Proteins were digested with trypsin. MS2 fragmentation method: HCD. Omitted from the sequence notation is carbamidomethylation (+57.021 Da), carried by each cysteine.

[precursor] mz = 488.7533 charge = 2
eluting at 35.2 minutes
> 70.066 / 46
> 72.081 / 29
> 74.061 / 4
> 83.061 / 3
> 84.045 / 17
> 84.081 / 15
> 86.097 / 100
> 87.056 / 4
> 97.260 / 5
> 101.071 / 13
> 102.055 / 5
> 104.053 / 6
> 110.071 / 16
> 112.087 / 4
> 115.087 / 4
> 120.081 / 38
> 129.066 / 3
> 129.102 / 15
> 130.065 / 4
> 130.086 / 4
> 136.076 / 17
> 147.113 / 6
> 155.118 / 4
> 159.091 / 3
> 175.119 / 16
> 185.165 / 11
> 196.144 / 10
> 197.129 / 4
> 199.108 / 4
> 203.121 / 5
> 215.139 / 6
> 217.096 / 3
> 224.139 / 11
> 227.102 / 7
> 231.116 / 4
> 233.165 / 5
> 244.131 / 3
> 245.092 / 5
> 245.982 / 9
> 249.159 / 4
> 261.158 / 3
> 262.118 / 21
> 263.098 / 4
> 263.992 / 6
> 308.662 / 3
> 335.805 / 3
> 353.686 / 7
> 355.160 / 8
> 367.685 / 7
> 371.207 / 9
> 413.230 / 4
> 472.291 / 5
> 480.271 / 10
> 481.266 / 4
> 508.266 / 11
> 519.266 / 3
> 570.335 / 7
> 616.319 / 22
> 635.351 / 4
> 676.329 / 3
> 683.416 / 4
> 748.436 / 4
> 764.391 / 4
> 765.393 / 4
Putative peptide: FNVPGTWR [99%]
Modifications: none | Chemical formula: C46H65N13O11 | Precursor error: -0.6 ppm | Matched intensity: 28% | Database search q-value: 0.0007 | Measured neutral mass: 975.492 Da | Residues whose order the peaks leave open: F1-N2, G5-W7
Peak labels:
> 70.066 / 46 <imm P>
> 72.081 / 29 <imm V>
> 74.061 / 4 <imm T>
> 83.061 / 3 <none>
> 84.045 / 17 <none>
> 84.081 / 15 <none>
> 86.097 / 100 <none>
> 87.056 / 4 <imm N>
> 97.260 / 5 <none>
> 101.071 / 13 <none>
> 102.055 / 5 <none>
> 104.053 / 6 <none>
> 110.071 / 16 <none>
> 112.087 / 4 <imm R-NH3>
> 115.087 / 4 <none>
> 120.081 / 38 <imm F>
> 129.066 / 3 <none>
> 129.102 / 15 <none>
> 130.065 / 4 <none>
> 130.086 / 4 <none>
> 136.076 / 17 <none>
> 147.113 / 6 <none>
> 155.118 / 4 <none>
> 159.091 / 3 <imm W>
> 175.119 / 16 <y(1)>
> 185.165 / 11 <none>
> 196.144 / 10 <none>
> 197.129 / 4 <none>
> 199.108 / 4 <none>
> 203.121 / 5 <none>
> 215.139 / 6 <none>
> 217.096 / 3 <none>
> 224.139 / 11 <none>
> 227.102 / 7 <none>
> 231.116 / 4 <none>
> 233.165 / 5 <none>
> 244.131 / 3 <none>
> 245.092 / 5 <b(2)-NH3>
> 245.982 / 9 <none>
> 249.159 / 4 <none>
> 261.158 / 3 <none>
> 262.118 / 21 <b(2)>
> 263.098 / 4 <none>
> 263.992 / 6 <none>
> 308.662 / 3 <y(5)++>
> 335.805 / 3 <none>
> 353.686 / 7 <none>
> 355.160 / 8 <none>
> 367.685 / 7 <none>
> 371.207 / 9 <none>
> 413.230 / 4 <none>
> 472.291 / 5 <none>
> 480.271 / 10 <none>
> 481.266 / 4 <none>
> 508.266 / 11 <none>
> 519.266 / 3 <y(4)>
> 570.335 / 7 <none>
> 616.319 / 22 <none>
> 635.351 / 4 <none>
> 676.329 / 3 <none>
> 683.416 / 4 <none>
> 748.436 / 4 <none>
> 764.391 / 4 <none>
> 765.393 / 4 <none>